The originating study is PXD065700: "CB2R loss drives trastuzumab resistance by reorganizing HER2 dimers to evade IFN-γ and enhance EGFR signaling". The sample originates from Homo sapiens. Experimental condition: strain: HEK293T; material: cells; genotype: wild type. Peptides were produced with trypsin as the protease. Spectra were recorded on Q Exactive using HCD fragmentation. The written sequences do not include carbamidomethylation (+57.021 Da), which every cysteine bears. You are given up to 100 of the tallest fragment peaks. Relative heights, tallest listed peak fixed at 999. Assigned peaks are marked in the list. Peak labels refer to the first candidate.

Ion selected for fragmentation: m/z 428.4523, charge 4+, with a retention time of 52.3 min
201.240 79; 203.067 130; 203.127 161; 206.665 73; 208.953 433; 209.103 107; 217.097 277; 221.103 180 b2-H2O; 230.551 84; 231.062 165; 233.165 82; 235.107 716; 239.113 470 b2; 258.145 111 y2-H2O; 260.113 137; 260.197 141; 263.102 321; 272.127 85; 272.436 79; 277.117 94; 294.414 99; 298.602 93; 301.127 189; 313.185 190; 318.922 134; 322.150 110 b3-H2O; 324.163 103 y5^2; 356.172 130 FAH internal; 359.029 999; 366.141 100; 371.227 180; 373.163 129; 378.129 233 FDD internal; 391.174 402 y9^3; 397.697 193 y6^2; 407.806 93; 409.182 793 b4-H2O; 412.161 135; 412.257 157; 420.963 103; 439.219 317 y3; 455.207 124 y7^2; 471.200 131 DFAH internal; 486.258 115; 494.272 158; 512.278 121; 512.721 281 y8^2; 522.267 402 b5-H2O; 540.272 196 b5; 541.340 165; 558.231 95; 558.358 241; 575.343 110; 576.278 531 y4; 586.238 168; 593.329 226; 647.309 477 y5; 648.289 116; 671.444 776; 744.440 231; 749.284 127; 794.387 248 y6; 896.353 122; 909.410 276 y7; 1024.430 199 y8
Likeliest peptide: HTTSIFDDFAHYEK
Probability: 99%
Other contenders: none close
Mods: none
Elemental formula: C78H107N19O25
Theoretical neutral mass: 1709.7686 Da
Precursor mass error: +6.7 ppm
Bond coverage: 8 of 13
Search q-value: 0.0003
Observed mass: 1709.780 Da